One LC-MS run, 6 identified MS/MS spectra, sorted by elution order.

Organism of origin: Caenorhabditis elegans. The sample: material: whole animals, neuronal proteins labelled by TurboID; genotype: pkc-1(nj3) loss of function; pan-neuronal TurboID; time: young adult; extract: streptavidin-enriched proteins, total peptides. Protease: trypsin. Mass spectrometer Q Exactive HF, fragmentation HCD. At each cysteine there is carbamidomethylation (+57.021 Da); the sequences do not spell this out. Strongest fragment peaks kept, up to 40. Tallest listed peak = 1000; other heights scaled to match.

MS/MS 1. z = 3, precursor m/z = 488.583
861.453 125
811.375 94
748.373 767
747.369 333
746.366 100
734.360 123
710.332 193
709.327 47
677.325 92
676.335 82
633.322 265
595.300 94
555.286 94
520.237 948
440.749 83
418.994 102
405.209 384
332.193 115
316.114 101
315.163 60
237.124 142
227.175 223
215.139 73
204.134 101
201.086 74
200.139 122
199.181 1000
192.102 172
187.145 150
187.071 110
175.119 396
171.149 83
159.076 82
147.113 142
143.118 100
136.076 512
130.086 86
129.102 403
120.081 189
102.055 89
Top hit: NSKLEASTIDTER
Certainty: 90%
Matched peaks: y(4) (520.237), y(1) (175.119), y(3) (405.209), y(5) (633.322), y(6) (734.360), imm(E) (102.055)

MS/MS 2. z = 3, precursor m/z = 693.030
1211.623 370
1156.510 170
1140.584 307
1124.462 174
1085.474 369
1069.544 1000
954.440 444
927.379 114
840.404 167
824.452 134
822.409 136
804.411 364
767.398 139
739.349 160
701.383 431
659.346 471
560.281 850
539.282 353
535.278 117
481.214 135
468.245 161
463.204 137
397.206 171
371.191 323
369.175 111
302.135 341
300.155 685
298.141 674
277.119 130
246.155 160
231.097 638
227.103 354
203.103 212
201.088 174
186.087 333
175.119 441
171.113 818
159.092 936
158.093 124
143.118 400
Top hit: VAEVAPEAVAAPEAAPVDDKK
Certainty: 90%
Matched peaks: y(10) (1069.544), b(2) (171.113), b(3) (300.155), APE internal (298.141), y(6) (701.383), a(2) (143.118), y(12) (1211.623), y(16) 2+ (804.411), PEAVAA internal (539.282), AEVA internal (371.191), y(11) (1140.584), EVAP internal (397.206), PEAVA internal (468.245), b(8) (767.398), y(10) 2+ (535.278), APEA internal (369.175)
Likely also present: TEAMNTMCSTLK/2 at m/z 693.80, with b(2) (231.097), b(3) (302.135), y(6) (739.349), y(8) (954.440), y(9) (1085.474), y(10) (1156.510)

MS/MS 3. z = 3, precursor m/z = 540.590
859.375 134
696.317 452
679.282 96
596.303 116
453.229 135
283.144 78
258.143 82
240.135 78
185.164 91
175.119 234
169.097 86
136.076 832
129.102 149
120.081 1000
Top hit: EKTPSAFYNEFMR
Certainty: 90%
Matched peaks: imm(F) (120.081), imm(Y) (136.076), y(5) (696.317), y(1) (175.119), y(3) (453.229), y(6) (859.375), b(6)-H2O (596.303), y(5)-NH3 (679.282), b(2) (258.143), b(2)-H2O (240.135)

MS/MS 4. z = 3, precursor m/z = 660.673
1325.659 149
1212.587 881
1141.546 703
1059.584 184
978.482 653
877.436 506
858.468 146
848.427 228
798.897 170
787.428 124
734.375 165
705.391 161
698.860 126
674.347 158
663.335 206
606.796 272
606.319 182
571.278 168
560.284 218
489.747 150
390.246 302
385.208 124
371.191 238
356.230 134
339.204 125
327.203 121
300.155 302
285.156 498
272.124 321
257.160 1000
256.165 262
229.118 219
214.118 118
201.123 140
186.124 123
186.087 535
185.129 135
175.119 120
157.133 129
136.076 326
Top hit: AGGVVEAAIAYTGDVTDKSR
Certainty: 99%
Matched peaks: a(4) (257.160), y(11) (1212.587), y(10) (1141.546), y(9) (978.482), b(3) (186.087), y(8) (877.436), b(4) (285.156), imm(Y) (136.076), EAA internal (272.124), VEA internal (300.155), y(3) (390.246), y(11) 2+ (606.796), GVV internal (256.165), VEAA internal (371.191), y(16) 2+ (848.427), VE internal (229.118), y(12) 2+ (663.335), y(5) (606.319), y(15) 2+ (798.897), y(10) 2+ (571.278), y(14) 2+ (734.375), y(6) (705.391), y(9) 2+ (489.747), y(12) (1325.659), VT internal (201.123), AI internal (185.129), AI-CO internal (157.133), y(13) 2+ (698.860), GVVE internal (385.208), AAIA internal (327.203), y(1) (175.119), GGV internal (214.118)

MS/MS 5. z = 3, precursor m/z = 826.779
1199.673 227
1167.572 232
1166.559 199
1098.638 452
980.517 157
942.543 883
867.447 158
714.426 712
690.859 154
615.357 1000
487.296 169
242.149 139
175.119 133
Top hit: LQVEHTVTEEITGVDLVQAQIR
Certainty: 90%
Matched peaks: y(5) (615.357), y(8) (942.543), y(6) (714.426), y(10) (1098.638), b(10) M+1 (1167.572), y(11) (1199.673), b(10) (1166.559), y(4) (487.296), b(12) 2+ (690.859), b(2) (242.149), y(1) (175.119)

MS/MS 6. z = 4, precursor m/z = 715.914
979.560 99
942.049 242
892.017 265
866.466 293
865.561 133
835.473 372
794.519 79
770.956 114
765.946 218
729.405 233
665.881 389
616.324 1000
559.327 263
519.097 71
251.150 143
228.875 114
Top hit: RAQLVLIAHDVNPLEIVLHLPALCR
Certainty: 90%
Matched peaks: y(5) (616.324), b(12) 2+ (665.881), b(15) 2+ (835.473), y(7) (866.466), b(16) 2+ (892.017), b(10) 2+ (559.327), y(6) (729.405), y(13) 2+ (765.946), LH internal (251.150), b(8) (865.561), b(14) 2+ (770.956), y(8) (979.560), b(7) (794.519)